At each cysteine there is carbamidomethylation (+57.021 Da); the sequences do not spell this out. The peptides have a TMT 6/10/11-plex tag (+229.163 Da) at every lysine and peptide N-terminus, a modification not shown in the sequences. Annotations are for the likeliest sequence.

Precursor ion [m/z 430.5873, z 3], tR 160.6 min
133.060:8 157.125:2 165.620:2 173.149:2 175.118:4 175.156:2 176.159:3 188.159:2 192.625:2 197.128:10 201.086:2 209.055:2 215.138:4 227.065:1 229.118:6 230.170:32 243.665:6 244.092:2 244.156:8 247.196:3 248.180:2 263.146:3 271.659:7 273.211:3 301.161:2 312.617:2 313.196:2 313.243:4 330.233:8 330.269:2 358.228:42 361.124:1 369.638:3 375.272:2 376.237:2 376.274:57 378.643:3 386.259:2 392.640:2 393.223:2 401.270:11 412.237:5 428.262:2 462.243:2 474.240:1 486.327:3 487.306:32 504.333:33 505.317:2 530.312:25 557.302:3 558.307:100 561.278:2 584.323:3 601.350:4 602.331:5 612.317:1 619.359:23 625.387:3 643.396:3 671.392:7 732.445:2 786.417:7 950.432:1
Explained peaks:
ion	m/z
y1 +K	376.274
y2 +Q	504.333
y3 +D	619.359
y4 +I	732.445
b1 +Q	358.228
b3 +AE	558.307
b4 +I	671.392
b5 +D	786.417
y2-NH3	487.306
y2-NH3++	244.156
y3-H2O	601.350
y3-NH3	602.331
b2-NH3	412.237
a1	330.233
a2	401.270
a3	530.312
a4	643.396
AE internal	201.086
ID internal	229.118
DQ internal	244.092
intact tag	230.170
Top hit: QAEIDQK
Estimated probability: 98%
PTMs: only the fixed ones
Mass error: +0.6 ppm
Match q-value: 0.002

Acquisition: Organism(s): Chlamydomonas reinhardtii. Sample conditions: method: TMT 6-plex, Q Exactive Plus. The digest was prepared with trypsin. The spectra were recorded with HCD fragmentation.